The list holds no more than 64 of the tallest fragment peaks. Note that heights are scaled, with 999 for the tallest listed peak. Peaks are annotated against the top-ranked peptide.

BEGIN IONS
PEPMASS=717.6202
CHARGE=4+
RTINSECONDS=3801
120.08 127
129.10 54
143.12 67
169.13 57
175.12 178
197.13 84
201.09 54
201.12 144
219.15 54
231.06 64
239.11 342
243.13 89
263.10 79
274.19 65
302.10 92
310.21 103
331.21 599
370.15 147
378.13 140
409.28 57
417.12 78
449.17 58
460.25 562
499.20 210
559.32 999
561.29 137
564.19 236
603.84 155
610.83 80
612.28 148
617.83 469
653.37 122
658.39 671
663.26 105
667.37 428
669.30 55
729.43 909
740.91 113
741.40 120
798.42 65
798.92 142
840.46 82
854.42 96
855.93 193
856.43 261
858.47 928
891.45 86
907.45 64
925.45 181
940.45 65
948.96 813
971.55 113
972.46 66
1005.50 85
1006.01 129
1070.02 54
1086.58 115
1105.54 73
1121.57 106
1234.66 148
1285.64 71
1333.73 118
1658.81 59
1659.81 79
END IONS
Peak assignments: 175.12 = y1+, 274.19 = y2+, 331.21 = y3+, 460.25 = y4+, 559.32 = y5+, 658.39 = y6+, 729.43 = y7+, 858.47 = y8+, 971.55 = y9+, 1086.58 = y10+, 239.11 = b2+, 370.15 = b3+, 499.20 = b4+, 612.28 = b5+, 669.30 = b6+, 854.42 = b8+, 925.45 = b9+, 1121.57 = b11+, 561.29 = b11++, 1234.66 = b12+, 617.83 = b12++, 1333.73 = b13+, 667.37 = b13++, 740.91 = b14++, 798.42 = b15++, 855.93 = b16++, 891.45 = b17++, 948.96 = b18++, 1005.50 = b19++, 1070.02 = b20++, 1105.54 = b21++, 840.46 = y8-H2O+, 907.45 = b9-H2O+, 940.45 = b18-NH3++, 169.13 = internal PV-CO, 197.13 = internal PV, 201.09 = internal EA, 231.06 = internal DD, 243.13 = internal EL, 263.10 = internal FD, 302.10 = internal DDA, 310.21 = internal PVI, 378.13 = internal FDD, 409.28 = internal PVIV, 417.12 = internal DDAD, 449.17 = internal FDDA, 120.08 = imm(F), 741.40 = b14++ isotope, 856.43 = b16++ isotope, 1006.01 = b19++ isotope
Potential peptides: {"THMELGGKAPVIVFDDADIEAVVEGVR": "99%"}
Molecular formula: C126H203N33O41S | Calculated monoisotopic mass: 2866.4535 Da | Mass error: -0.6 ppm | Protein's organism: Escherichia coli | Precursor neutral mass: 2866.452 Da | Order not shown by the fragments: T1-H2, G7-K8, P10-V11

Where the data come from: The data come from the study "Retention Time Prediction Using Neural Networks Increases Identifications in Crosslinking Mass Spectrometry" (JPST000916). Sample source (organism): Escherichia coli. Experimental condition: material: Fanconi anaemia monoubiquitin ligase complex; extract: SCX fractionation; fraction: SCX 25 to 28. Digestion: trypsin. MS instrument: Q Exactive.